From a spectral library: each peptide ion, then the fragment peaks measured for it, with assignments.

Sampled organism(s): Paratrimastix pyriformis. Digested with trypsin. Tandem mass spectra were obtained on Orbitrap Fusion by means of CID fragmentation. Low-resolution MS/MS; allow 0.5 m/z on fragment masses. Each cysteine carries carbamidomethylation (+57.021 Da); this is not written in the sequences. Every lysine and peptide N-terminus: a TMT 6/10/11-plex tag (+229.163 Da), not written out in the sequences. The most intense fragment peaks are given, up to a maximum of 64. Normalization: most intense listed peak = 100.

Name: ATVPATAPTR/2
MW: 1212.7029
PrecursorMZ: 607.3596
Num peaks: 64
199.20 3
230.31 19
252.14 3
273.39 11 y5^2
295.16 3
301.28 18 b1
313.18 5
338.21 3
356.23 21 y3-17
358.21 6
373.30 8 y3
374.29 6
376.51 6
384.37 6
402.37 37 b2
427.29 5
429.40 4
435.19 4
444.26 8 y4
448.29 3
457.30 10 y9^2
473.36 16 a3
483.25 12 b3-18
501.25 64 b3
545.22 3 y5
564.93 3
575.47 5
576.37 7
581.91 3
585.27 59
586.34 22
587.67 4
591.57 6
595.49 3
598.29 59
616.31 3 y6
649.08 3
669.31 8 b5
694.97 3
696.31 4 y7-17
713.32 100 y7
714.38 8 y7 iso1
717.61 3
726.68 4
752.46 3 b6-18
770.39 19 b6
779.48 4
787.27 3
797.26 4
812.42 21 y8
813.52 6
823.41 14 b7-18
841.46 48 b7
880.61 4
913.56 39 y9
984.78 12
1039.56 8 b9
1040.76 3
1041.82 3
1055.56 7
1056.62 11
1057.59 9
1058.61 59
1059.59 16
ID confidence: confident

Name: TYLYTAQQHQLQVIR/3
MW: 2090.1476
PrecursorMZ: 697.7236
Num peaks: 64
387.33 17 y3
413.52 12
427.37 27
436.44 18
447.58 34 y7^2
462.93 30
494.22 17 b2
502.18 14
503.05 25
515.36 34 y4
516.33 12 y4 iso1
558.02 18
566.96 29
607.39 47 b3
608.47 18 b3 iso1
611.14 11 y10^2
628.43 63 y5
629.54 32 y5 iso1
646.44 12
652.75 13
654.37 18
659.69 16
661.51 14 y11^2
665.57 15
666.20 15
668.58 54 b9^2
676.90 20
677.61 14
680.30 14
681.42 17
682.13 19
683.28 15
684.74 12
686.29 65
688.93 20
689.54 12
692.02 53 prec-18^3
724.41 12
732.64 75 b10^2
739.34 15
756.49 89 y6
757.45 38 y6 iso1
770.39 39 b4
771.51 27
789.23 41 b11^2
853.58 79
871.43 28 b5
872.38 24
893.58 100 y7
894.70 67 y7 iso1
902.79 53 b13^2
924.55 13 b6-18
942.53 32 b6
943.67 19 b6 iso1
951.30 11
959.46 40 b14^2
968.06 13
1004.53 13 y8-17
1021.68 28 y8
1022.76 16 y8 iso1
1070.63 23 b7
1071.89 23
1198.77 22 b8
1199.78 25
ID confidence: confident

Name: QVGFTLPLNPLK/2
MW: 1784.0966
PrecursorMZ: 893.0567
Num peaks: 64
325.14 2
330.33 6 a1
358.23 19 b1
359.09 2 b1 iso1
376.30 21 y1
429.24 4 a2
457.34 14 b2
489.35 3 y2
499.31 3
514.31 10 b3
568.33 5 y3-18
586.39 57 y3
587.34 3 y3 iso1
633.45 7 a4
661.39 23 b4
683.36 2 y4-17
700.42 22 y4
718.32 6
734.38 3 a5
744.36 6 b5-18
762.45 39 b5
763.56 3 b5 iso1
768.44 3
778.54 3
810.05 2
813.19 4
813.88 4
815.23 6
831.39 6
847.59 9 a6
853.02 2
856.74 3
857.58 25 b6-18
858.90 2
861.07 35
862.16 4
870.88 6
875.62 78 b6
884.28 28 prec-18^2
910.71 100 y6
972.73 3 b7
1010.13 2
1023.77 20 y7
1085.70 11 b8
1087.40 2
1094.82 2
1124.97 22 y8
1171.78 3 a9
1199.84 39 b9
1200.87 8 b9 iso1
1271.97 8 y9
1328.93 28 y10
1329.98 6 y10 iso1
1409.94 12 b11
1410.84 3
1427.35 2
1428.17 25 y11
1556.06 5
1627.06 5
1627.98 5
1629.05 8
1630.09 13
1631.03 6
1631.99 2
ID confidence: confident